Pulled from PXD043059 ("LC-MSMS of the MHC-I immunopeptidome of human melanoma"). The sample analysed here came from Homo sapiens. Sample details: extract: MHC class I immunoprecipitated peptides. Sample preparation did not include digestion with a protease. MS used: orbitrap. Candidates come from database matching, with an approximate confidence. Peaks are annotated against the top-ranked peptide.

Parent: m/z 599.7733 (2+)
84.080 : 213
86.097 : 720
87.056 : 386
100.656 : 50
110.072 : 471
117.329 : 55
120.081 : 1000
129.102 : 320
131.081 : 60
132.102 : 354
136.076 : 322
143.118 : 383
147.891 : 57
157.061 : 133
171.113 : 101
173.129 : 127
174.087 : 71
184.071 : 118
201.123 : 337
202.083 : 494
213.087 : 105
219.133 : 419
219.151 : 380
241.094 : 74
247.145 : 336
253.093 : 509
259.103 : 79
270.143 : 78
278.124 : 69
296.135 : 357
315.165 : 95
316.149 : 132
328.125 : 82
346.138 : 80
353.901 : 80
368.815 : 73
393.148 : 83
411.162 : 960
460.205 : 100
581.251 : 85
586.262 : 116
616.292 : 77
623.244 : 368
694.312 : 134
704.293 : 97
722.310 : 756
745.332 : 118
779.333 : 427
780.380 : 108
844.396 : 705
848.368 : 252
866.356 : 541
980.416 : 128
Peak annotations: 132.102 [y1] | 219.133 [y2] | 296.135 [b3] | 411.162 [b4] | 623.244 [b6] | 722.310 [b7] | 779.333 [b8] | 866.356 [b9] | 980.416 [b10] | 201.123 [y2-H2O] | 315.165 [y3-H2O] | 316.149 [y3-NH3] | 460.205 [y5-NH3] | 278.124 [b3-H2O] | 393.148 [b4-H2O] | 704.293 [b7-H2O] | 848.368 [b9-H2O] | 131.081 [a2] | 694.312 [a7] | 174.087 [internal-SN-CO] | 184.071 [internal-SN-H2O] | 202.083 [internal-SN] | 213.087 [internal-DP] | 241.094 [internal-GSN-H2O] | 253.093 [internal-HD] | 259.103 [internal-GSN] | 346.138 [internal-GSNS] | 86.097 [imm(L/I)] | 87.056 [imm(N)] | 110.072 [imm(H)]
Peptide candidates:
1) SAHDPDVGSNSL | almost certain
Elemental formula: C48H75N15O21; Mass error: +4.9 ppm; Intensity explained: 64%; Cleavages seen: 8 of 11; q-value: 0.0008; Protein's organism: Homo sapiens; Residues whose order the peaks leave open: S1-H3, P5-D6